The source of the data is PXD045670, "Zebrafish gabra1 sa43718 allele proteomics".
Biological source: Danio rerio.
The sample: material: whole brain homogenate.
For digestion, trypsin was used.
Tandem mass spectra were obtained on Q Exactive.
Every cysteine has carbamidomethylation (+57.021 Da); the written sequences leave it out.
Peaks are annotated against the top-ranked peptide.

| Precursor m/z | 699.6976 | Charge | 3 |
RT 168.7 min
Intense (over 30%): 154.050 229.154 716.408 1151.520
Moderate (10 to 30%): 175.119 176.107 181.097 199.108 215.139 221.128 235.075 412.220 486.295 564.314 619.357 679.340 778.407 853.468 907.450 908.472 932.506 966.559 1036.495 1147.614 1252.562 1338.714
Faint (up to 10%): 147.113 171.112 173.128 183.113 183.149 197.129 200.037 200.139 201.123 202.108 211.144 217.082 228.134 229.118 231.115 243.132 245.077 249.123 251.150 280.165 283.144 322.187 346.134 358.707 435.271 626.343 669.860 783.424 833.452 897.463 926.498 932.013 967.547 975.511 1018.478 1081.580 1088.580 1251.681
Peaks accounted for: 175.119 y1 +R, 322.187 y2 +F, 619.357 y5 +PVT, 716.408 y6 +P, 358.707 y6++, 853.468 y7 +H, 966.559 y8 +L, 1081.580 y9 +D, 1251.681 y11 +GL, 626.343 y11++, 1338.714 y12 +S, 669.860 y12++, 783.424 y14++ +NL, 932.013 y17++ +PTV, 235.075 b2 +SM[Oxidation], 412.220 internal PTVN
Sequence: SM[Oxidation]PTVNLSGLDLHPPVTFR
How sure: 0.99
Alternative assignments: n/a
Chemical formula: C93H149N25O28S
Share of listed intensity explained: 32%
Cleavages seen: 11 of 18
From protein: Nucleoplasmin (npm2b, B2CQD3)
Precursor neutral mass: 2096.071 Da
Stretches of unproven order: S1-M2, P3-V5, N6-L7, G9-L10, P15-T17